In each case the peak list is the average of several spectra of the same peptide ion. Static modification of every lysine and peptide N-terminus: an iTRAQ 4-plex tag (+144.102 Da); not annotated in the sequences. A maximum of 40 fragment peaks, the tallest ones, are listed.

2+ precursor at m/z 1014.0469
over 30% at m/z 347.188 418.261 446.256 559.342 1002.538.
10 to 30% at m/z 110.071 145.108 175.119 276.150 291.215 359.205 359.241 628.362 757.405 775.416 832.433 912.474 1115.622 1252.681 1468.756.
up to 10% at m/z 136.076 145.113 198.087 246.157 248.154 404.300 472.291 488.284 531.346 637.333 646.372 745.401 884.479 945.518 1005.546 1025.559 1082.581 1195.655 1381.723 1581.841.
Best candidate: MAVISEHLGLSWAELAR (0.99)
PTMs: only the fixed ones; Elemental formula: C88[13C]3H147N24[15N]O25S; Calculated mass: 2026.0792 Da; Explained intensity: 86%; Backbone bonds with an ion: 15 of 16; Residues whose order the peaks leave open: W12-A13
Annotated peaks: 110.071 immonium H; 145.108 cleaved tag; 175.119 y1; 246.157 y2; 248.154 a1; 276.150 b1; 347.188 b2; 359.241 y3; 418.261 a3; 446.256 b3; 488.284 y4; 531.346 a4; 559.342 b4; 628.362 b5-H2O; 646.372 b5; 745.401 y6; 757.405 b6-H2O; 775.416 b6; 832.433 y7; 884.479 a7; 912.474 b7; 945.518 y8; 1002.538 y9; 1025.559 b8; 1082.581 b9; 1115.622 y10; 1195.655 b10; 1252.681 y11; 1381.723 y12; 1581.841 y14

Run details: The sample material stems from Plasmodium falciparum. Peptide fragmentation: HCD.